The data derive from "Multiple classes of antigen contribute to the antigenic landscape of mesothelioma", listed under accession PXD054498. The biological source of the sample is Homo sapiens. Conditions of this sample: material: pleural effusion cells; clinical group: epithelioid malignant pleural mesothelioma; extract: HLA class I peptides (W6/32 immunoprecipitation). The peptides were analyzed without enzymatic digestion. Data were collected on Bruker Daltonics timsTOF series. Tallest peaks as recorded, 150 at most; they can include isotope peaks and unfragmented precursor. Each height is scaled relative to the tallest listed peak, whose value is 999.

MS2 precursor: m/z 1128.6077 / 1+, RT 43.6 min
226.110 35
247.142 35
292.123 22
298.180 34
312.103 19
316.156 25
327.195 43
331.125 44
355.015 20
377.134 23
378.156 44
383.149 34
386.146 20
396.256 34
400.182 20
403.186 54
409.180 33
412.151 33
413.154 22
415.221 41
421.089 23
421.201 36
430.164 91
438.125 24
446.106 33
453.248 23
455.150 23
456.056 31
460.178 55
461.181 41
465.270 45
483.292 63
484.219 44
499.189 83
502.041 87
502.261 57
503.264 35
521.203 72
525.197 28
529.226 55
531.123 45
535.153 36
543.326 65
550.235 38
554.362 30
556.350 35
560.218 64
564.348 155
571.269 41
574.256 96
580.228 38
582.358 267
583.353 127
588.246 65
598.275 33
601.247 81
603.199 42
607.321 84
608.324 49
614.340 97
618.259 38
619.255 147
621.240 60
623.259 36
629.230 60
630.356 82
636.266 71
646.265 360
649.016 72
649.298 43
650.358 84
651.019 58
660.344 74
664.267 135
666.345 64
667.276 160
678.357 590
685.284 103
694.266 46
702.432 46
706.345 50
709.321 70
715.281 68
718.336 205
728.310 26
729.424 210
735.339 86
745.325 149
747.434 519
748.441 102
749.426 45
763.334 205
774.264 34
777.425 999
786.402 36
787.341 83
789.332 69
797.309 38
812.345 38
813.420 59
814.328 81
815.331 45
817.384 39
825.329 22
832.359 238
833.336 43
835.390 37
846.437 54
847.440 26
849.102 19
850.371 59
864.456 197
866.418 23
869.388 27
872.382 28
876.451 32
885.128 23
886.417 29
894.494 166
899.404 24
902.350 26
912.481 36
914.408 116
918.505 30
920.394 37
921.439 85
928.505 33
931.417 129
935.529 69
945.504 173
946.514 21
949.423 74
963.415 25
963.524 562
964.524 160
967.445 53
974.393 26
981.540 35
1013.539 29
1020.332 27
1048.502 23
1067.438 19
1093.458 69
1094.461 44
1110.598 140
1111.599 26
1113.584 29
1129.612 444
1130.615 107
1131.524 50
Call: YAFPKAVSVF
Confidence: high
Formula: C57H81N11O13
Explained intensity: 36%
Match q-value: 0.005
Species: Homo sapiens
Measured neutral mass: 1127.600 Da
Fragment matches:
247.14 y2-H2O
396.26 int(PKAV)
483.29 int(PKAVS)
582.36 int(PKAVSV)
583.35 int(PKAVSV) iso1
607.32 b5
608.32 b5 iso1
650.36 a6
660.34 b6-H2O
678.36 b6
729.42 y7-H2O
747.43 y7
748.44 y7 iso1
749.43 a7
777.43 b7
864.46 b8
935.53 a9
963.52 b9
964.52 b9 iso1
1110.60 precursor-H2O
1111.60 precursor-H2O iso1